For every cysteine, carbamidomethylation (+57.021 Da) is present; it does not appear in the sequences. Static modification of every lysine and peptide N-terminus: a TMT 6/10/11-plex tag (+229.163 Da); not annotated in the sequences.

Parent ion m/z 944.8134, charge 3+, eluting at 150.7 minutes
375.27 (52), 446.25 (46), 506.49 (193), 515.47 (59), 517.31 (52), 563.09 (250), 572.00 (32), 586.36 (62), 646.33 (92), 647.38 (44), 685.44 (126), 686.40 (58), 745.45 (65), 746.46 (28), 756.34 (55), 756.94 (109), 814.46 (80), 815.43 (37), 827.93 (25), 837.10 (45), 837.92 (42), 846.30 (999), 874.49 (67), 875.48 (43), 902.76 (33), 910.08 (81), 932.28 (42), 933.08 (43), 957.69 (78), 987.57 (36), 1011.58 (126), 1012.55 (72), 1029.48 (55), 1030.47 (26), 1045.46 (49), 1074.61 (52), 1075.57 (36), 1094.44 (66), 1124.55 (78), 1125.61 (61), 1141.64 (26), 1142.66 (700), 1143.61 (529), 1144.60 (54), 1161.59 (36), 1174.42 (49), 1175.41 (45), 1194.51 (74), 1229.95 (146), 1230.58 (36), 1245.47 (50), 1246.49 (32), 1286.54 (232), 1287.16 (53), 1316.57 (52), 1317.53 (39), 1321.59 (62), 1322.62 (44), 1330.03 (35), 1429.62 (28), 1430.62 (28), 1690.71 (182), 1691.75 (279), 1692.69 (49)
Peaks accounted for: y(3) +ISR at 375.27, y(4) +A at 446.25, y(5) +A at 517.31, y(6) +E at 646.33, y(7) +V at 745.45, y(8) +E at 874.49, y(9) +L at 987.57, y(11) +SS at 1161.59, y(12) +C at 1321.59, y(16) at 1690.71, y(16)²⁺ at 846.30, b(3) +ENL at 586.36, b(4) +V at 685.44, b(5) +E at 814.46, b(7) +QS at 1029.48, b(8) +I at 1142.66, b(12)²⁺ at 756.34, b(21)²⁺ at 1229.95, b(22)²⁺ +I at 1286.54, b(7)-H2O at 1011.58, y(6) isotope at 647.38, b(4) isotope at 686.40, y(7) isotope at 746.46, b(5) isotope at 815.43, y(8) isotope at 875.48, b(7) isotope at 1030.47, b(8) isotope at 1143.61, y(12) isotope at 1322.62
Best match: ENLVEQSIPSNACSSLEVEAAISR (prob. 0.99)
Chemical formula: C115[13C]4H199N32[15N]O44S
Calculated monoisotopic mass: 2831.4174 Da
Error: +0.3 ppm
Explained intensity: 63%
Cleavages seen: 15 of 23
From protein: Targeting protein for Xklp2 (TPX2, Q9ULW0)
Neutral mass: 2831.418 Da

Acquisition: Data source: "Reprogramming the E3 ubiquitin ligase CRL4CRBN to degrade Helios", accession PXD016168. Sample from Homo sapiens. Recorded for this sample: run type: fraction series; strain: Jurkat; material: cells; health: T-cell acute lymphoblastic leukemia cell line; time: 4 hours; tmt channels: vehicle (DMSO) x3, ALV1 1 µM, ALV2 1 µM; fraction: 5. Cleavage enzyme: trypsin. Precursors were fragmented using CID; instrument: Orbitrap Fusion Lumos. Expect fragment mass errors of up to 0.5 m/z.